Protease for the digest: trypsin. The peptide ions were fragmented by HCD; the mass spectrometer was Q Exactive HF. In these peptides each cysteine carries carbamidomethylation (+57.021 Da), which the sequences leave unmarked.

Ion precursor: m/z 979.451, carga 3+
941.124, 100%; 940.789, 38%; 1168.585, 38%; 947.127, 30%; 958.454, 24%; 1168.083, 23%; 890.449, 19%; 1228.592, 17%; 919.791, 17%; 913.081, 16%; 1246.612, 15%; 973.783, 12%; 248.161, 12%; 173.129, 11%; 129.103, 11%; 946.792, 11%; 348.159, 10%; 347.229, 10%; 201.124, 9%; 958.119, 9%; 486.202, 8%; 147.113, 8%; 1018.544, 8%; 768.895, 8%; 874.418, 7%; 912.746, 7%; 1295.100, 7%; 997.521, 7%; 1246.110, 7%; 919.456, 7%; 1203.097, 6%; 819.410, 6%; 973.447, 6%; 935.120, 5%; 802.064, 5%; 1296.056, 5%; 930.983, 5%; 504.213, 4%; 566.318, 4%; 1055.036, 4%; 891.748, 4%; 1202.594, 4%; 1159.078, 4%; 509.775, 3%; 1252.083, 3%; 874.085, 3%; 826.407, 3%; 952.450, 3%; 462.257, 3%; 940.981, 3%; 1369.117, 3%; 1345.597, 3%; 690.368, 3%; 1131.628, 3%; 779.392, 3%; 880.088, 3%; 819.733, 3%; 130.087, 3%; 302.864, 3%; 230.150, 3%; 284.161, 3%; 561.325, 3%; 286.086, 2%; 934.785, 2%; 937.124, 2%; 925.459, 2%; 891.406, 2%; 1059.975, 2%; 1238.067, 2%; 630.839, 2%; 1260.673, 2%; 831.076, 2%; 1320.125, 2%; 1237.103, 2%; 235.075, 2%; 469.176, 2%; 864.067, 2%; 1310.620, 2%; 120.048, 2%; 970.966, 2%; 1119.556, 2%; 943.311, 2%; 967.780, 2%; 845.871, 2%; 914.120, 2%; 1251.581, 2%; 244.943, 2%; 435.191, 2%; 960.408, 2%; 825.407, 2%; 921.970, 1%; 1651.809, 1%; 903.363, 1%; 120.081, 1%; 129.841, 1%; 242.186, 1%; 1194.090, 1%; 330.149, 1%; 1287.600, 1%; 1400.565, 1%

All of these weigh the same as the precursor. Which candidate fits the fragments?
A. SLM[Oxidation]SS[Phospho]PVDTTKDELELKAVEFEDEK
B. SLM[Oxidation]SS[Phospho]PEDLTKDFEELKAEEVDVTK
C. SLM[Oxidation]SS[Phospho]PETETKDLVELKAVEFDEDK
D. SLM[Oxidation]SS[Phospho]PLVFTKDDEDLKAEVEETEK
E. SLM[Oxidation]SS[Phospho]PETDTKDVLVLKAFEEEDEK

Result: B, SLM[Oxidation]SS[Phospho]PEDLTKDFEELKAEEVDVTK.

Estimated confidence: 0.99
Marked peaks:
120.081: imm. F
129.103: y1-H2O
130.087: y1-NH3
147.113: y1
173.129: a2
201.124: b2
230.150: y2-H2O
248.161: y2
284.161: b3-CH4SO
330.149: b3-H2O
347.229: y3
348.159: b3
435.191: b4
462.257: y4
504.213: b5-H3PO4
509.775: y9^2+
561.325: y5
566.318: y10^2+
630.839: y11^2+
690.368: y6
768.895: y13^2+
819.410: y7
826.407: y14^2+
890.449: y8
903.363: b15^2+
912.746: y23^3+
913.081: y23^3+ iso1
940.981: y16^2+
943.311: b8
946.792: precursor-H3PO4^3+
947.127: precursor-H3PO4^3+ iso1
958.119: precursor-CH4SO^3+
958.454: precursor-CH4SO^3+ iso1
973.447: precursor-H2O^3+
973.783: precursor-NH3^3+
997.521: y17^2+
1018.544: y9
1055.036: y18^2+
1119.556: y19^2+
1131.628: y10
1159.078: y20-H2O^2+
1168.083: y20^2+
1168.585: y20^2+ iso1
1202.594: y21-H3PO4^2+
1203.097: y21-H3PO4^2+ iso1
1246.110: y22-H3PO4^2+
1246.612: y22-H3PO4^2+ iso1
1251.581: y21^2+
1252.083: y21^2+ iso1
1260.673: y11
1295.100: y22^2+
1400.565: b12
1651.809: y14